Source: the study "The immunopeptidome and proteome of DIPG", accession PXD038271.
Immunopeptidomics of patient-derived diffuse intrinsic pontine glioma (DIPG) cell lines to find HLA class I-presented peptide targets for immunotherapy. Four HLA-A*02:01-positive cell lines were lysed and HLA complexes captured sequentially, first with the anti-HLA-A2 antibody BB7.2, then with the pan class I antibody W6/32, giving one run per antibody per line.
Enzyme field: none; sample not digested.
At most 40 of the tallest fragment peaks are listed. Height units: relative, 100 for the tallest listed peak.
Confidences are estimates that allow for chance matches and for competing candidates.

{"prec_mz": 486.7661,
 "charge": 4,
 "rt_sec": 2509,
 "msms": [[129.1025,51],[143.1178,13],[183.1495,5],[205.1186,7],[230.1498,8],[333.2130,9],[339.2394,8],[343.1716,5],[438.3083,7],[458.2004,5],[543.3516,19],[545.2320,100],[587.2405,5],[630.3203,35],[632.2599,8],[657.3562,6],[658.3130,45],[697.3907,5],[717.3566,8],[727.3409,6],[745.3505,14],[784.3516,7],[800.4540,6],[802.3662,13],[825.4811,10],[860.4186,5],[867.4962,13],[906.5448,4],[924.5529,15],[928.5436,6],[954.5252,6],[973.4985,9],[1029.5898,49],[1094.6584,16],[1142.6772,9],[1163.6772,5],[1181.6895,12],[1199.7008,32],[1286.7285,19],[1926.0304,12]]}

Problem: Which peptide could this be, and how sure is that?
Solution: SDRADLSGITKEQPLKVS
Confidence: near certain

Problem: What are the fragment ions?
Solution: 205.12 -> y2 | 230.15 -> internal TK | 333.21 -> y3 | 339.24 -> internal PLK | 343.17 -> internal DRA | 438.31 -> internal PLKV | 458.20 -> internal DRAD | 543.35 -> y5 | 545.23 -> b5 | 630.32 -> a6 | 658.31 -> b6 | 717.36 -> a7 | 727.34 -> b7-H2O | 745.35 -> b7 | 784.35 -> b8-H2O | 800.45 -> y7 | 802.37 -> b8 | 928.54 -> y8 | 1029.59 -> y9 | 1142.68 -> y10 | 1181.69 -> y11-H2O | 1199.70 -> y11 | 1286.73 -> y12

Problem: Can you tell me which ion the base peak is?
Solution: Identity of m/z 545.2320: b5 - the first 5 residues (SDRAD), charge 1+.

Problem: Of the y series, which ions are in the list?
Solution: y2, y3, y5, y7, y8, y9, y10, y11 and y12.

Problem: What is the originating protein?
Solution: Alpha-1-antiproteinase (SERPINA1, P34955, Bos taurus), residues 335 to 352.

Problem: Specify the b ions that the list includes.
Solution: b5, b6, b7 and b8.